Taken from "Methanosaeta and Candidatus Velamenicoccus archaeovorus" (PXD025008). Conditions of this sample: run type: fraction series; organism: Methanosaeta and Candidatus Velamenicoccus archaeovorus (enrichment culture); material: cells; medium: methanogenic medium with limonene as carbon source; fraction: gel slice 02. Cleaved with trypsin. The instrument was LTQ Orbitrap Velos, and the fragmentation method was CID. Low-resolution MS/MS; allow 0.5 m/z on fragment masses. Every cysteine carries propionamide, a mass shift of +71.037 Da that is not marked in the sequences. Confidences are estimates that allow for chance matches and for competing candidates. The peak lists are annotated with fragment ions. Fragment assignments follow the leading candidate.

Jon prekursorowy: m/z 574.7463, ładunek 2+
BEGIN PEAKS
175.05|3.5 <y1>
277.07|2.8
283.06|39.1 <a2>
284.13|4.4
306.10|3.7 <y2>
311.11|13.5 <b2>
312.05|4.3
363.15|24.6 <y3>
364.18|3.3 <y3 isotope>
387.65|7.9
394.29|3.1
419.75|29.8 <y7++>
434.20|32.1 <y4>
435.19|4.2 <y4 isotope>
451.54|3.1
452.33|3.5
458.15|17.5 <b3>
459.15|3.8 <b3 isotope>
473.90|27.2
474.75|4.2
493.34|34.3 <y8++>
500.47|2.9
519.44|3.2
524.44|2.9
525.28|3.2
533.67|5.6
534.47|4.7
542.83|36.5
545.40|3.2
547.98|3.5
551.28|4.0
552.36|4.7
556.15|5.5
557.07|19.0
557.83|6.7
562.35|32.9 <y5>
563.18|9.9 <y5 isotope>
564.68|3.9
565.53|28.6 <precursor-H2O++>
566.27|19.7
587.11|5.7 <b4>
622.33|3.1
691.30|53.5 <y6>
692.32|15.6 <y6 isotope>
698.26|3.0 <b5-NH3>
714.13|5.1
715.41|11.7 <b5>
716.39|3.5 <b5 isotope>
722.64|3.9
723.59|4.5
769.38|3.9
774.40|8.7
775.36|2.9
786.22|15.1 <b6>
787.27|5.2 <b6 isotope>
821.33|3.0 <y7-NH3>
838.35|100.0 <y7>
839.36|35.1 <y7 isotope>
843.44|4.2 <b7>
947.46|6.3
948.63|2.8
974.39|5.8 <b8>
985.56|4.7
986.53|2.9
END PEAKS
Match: YFM[+15.9949]EQAGMR (confidence 99%)
Mods: oxidation on M3
Elemental formula: C49H73N13O15S2
Precursor error: -0.9 ppm
Share of listed intensity explained: 69%
Bonds covered: 8 of 8
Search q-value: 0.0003
Order taken from the database: none